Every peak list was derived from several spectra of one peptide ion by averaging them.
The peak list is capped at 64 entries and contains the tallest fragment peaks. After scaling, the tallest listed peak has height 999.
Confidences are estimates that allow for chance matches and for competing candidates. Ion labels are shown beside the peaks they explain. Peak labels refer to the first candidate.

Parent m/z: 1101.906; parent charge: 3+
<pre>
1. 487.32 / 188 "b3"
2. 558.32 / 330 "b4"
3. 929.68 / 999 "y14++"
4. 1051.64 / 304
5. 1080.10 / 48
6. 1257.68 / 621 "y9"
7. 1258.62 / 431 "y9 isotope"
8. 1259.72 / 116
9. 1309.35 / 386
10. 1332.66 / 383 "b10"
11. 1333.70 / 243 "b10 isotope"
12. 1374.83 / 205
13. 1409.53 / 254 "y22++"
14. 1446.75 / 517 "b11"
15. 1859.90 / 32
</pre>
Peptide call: (itraq4)-TLQALQYIQENPDEVC(cam)PAGWK(itraq4)PGEK(itraq4) - possible

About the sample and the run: Species: Arabidopsis thaliana. Fragmented using CID. MS2 resolution: low (0.5 m/z tolerance).